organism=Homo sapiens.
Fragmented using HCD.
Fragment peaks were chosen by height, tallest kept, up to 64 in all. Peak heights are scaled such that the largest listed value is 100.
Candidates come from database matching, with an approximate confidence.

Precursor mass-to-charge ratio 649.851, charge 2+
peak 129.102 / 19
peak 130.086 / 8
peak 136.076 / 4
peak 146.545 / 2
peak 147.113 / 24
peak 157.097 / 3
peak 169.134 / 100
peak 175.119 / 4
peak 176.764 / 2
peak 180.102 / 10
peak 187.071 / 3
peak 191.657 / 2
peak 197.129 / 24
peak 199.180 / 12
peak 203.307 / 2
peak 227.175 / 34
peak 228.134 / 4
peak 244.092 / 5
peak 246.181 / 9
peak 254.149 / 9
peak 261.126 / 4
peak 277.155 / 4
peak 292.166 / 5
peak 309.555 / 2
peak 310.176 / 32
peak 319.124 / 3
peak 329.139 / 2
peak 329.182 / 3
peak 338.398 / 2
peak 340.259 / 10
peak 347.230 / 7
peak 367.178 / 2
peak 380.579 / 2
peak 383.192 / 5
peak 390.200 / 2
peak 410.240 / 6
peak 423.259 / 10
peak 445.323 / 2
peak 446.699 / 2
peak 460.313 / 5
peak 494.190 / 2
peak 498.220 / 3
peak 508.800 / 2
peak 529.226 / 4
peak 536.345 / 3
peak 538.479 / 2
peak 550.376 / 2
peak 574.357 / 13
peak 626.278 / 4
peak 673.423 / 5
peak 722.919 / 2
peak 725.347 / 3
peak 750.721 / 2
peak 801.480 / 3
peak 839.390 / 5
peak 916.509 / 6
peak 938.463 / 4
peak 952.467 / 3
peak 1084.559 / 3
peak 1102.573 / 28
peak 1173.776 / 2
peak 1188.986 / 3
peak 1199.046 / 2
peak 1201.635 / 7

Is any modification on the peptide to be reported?
No modification to report.

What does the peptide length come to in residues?
Residue count: 12.

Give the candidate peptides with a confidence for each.
PVGEDQVNLTVK - almost certain

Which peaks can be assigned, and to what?
129.102 y1-H2O, 130.086 y1-NH3, 147.113 y1, 157.097 int. VG, 169.134 a2, 187.071 int. GE, 197.129 b2, 228.134 int. QV, 244.092 int. DQ, 246.181 y2, 254.149 b3, 329.182 int. NLT, 347.230 y3, 383.192 b4, 460.313 y4, 498.220 b5, 574.357 y5, 626.278 b6, 673.423 y6, 725.347 b7, 801.480 y7, 839.390 b8, 916.509 y8, 952.467 b9, 1084.559 y10-H2O, 1102.573 y10, 1201.635 y11

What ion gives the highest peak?
Ion: a2. m/z: 169.134. Corresponds to the first 2 residues (PV), charge 1+, minus CO.

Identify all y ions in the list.
y1, y2, y3, y4, y5, y6, y7, y8, y10 and y11.

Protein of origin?
Myosin-binding protein C, cardiac-type (MYBPC3, Q14896), residues 756 to 767.

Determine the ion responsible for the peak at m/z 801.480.
That peak, m/z 801.480, is y7: the last 7 residues (QVNLTVK), charge 1+.